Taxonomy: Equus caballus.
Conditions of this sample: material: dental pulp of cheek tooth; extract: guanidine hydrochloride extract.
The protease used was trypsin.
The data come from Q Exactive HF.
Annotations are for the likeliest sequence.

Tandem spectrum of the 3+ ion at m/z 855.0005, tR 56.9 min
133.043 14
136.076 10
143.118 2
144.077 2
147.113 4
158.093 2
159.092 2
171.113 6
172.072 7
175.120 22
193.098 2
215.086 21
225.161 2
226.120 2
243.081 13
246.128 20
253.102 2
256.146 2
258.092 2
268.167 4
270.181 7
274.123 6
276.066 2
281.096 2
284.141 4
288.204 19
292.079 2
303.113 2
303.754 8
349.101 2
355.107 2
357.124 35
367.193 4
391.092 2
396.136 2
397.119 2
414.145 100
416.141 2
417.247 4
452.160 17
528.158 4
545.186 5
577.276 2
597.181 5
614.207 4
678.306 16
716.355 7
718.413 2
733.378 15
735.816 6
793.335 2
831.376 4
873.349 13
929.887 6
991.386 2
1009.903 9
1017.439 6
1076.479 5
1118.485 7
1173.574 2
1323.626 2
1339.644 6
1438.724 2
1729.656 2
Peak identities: 175.120 = y1 +R, 288.204 = y2 +L, 417.247 = y3 +E, 733.378 = y5 +C[+57.0215]R, 367.193 = y5^2+, 678.306 = y11^2+, 735.816 = y12^2+ +D, 793.335 = y13^2+ +D, 873.349 = y14^2+ +C[+57.0215], 929.887 = y15^2+ +I, 1009.903 = y16^2+ +C[+57.0215], 243.081 = b2 +C[+39.9949]V, 357.124 = b3 +N, 414.145 = b4 +G, 545.186 = b5 +M, 158.093 = y1-NH3, 716.355 = y5-NH3, 831.376 = y6-NH3, 1017.439 = y8-NH3, 1118.485 = y9-NH3, 396.136 = b4-H2O, 397.119 = b4-NH3, 528.158 = b5-NH3, 215.086 = a2, 144.077 = internal NG-CO, 172.072 = internal NG, 246.128 = internal C[+57.0215]I-CO, 274.123 = internal C[+57.0215]I, 276.066 = internal C[+57.0215]D, 292.079 = internal MC[+57.0215], 303.113 = internal NGM, 349.101 = internal GMC[+57.0215], 391.092 = internal C[+57.0215]DD, 133.043 = imm. C(cam), 136.076 = imm. Y
Candidate peptides:
  C[+39.9949]VNGMC[+57.0215]IC[+57.0215]DDGYTGEDC[+57.0215]RELR	medium